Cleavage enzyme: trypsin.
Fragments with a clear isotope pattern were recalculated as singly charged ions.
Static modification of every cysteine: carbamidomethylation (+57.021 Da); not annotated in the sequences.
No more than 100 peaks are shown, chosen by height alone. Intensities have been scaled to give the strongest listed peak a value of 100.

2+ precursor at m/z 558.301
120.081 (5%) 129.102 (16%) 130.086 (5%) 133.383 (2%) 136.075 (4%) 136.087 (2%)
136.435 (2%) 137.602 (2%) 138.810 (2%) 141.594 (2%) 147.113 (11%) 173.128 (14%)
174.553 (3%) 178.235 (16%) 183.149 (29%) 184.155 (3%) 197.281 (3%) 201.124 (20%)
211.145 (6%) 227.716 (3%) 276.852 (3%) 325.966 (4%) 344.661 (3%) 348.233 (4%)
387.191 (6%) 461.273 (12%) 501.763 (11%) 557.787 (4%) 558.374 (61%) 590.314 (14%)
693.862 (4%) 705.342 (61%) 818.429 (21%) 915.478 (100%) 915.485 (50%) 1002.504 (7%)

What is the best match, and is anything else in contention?
ISPIDESNLK (confidence 99%)

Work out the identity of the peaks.
147.113 → y1+ +K
461.273 → y4+ +SNL
590.314 → y5+ +E
705.342 → y6+ +D
818.429 → y7+ +I
915.478 → y8+ +P
1002.504 → y9+ +S
501.763 → y9++
201.124 → b2+ +IS
129.102 → y1-H2O+
130.086 → y1-NH3+
344.661 → y6-NH3++
173.128 → a2+
183.149 → int PI-CO
211.145 → int PI
184.155 → int PI-CO M+1

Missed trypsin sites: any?
There are none.

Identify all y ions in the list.
y1, y4, y5, y6, y7, y8 and y9.

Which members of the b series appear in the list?
b2.